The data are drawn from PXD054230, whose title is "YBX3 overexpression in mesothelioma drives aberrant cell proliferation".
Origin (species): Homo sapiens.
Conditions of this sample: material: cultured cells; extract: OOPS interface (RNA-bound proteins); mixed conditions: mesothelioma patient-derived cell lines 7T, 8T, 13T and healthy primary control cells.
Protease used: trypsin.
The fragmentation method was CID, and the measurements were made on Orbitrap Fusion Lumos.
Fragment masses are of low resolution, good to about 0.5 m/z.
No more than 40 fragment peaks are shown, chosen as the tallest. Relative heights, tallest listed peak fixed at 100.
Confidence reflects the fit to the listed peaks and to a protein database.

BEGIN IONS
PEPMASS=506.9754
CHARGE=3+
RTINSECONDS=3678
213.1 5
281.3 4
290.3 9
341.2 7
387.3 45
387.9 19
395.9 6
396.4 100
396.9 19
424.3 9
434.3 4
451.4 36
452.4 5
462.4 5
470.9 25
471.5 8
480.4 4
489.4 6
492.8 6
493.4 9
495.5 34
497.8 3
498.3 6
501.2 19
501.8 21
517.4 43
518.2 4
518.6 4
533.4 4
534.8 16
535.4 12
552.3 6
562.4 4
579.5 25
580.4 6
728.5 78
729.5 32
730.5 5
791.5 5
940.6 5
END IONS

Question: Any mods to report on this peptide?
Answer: Yes, a TMTpro tag on the N-terminus and a TMTpro tag on K8.

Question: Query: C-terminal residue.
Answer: K = lysine.

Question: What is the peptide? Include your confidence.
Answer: [TMTpro]-LVPNPDQK[TMTpro]
Estimated probability: 0.98
Runners-up: n/a

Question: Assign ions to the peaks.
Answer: 451.4 [y1] | 579.5 [y2] | 290.3 [y2++] | 791.5 [y4] | 396.4 [y4++] | 501.8 [y6++] | 517.4 [b2] | 728.5 [b4] | 940.6 [b6] | 470.9 [b6++] | 534.8 [b7++] | 434.3 [y1-NH3] | 562.4 [y2-NH3] | 387.3 [y4-H2O++] | 492.8 [y6-H2O++] | 489.4 [a2] | 501.2 [parent-H2O+++] | 452.4 [y1 13C] | 518.2 [b2 13C] | 580.4 [y2 13C] | 729.5 [b4 13C]

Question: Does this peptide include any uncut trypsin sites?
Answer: None present.

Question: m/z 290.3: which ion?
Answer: Ion y2++ is the peak at m/z 290.3: the last 2 residues (QK), charge 2+.